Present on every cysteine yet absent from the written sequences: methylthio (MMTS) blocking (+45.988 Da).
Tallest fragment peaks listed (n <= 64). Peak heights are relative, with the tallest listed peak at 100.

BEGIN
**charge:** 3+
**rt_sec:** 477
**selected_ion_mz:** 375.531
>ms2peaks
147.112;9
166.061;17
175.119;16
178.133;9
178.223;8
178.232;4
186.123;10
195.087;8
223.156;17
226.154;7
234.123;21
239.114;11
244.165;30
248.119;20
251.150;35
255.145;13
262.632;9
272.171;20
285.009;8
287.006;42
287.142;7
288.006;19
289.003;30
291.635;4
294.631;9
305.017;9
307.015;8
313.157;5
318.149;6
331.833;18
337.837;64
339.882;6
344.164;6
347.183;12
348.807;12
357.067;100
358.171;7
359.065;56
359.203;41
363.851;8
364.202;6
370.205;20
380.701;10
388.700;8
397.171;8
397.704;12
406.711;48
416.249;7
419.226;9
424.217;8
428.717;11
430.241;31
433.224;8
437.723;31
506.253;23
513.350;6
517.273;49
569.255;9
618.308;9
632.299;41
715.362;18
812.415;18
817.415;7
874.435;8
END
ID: LHGGKDSASPR, confident
PTMs: none | Elemental formula: C46H77N17O16 | Bond coverage: 10 of 10 | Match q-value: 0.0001 | Protein's organism: Mus musculus | Neutral mass: 1123.571 Da | Stretches of unproven order: none
Peak identities: 175.119 -> y1, 272.171 -> y2, 359.203 -> y3, 430.241 -> y4, 517.273 -> y5, 632.299 -> y6, 380.701 -> y7++, 817.415 -> y8, 874.435 -> y9, 437.723 -> y9++, 506.253 -> y10++, 337.837 -> y10+++, 251.150 -> b2, 255.145 -> y2-NH3, 428.717 -> y9-H2O++, 347.183 -> b4-H2O, 223.156 -> a2, 358.171 -> int GGKD
Likely co-fragmented peptide: KGKPPSDTAPK, 3+, precursor 375.88. Ions: 147.112 -> y1, 186.123 -> b2, 244.165 -> y2, 416.249 -> y4, 618.308 -> y6, 715.362 -> y7, 812.415 -> y8

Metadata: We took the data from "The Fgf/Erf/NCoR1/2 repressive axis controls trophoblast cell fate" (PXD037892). Species of origin: Mus musculus. The peptides come from proteins digested with trypsin. Fragmentation method: HCD.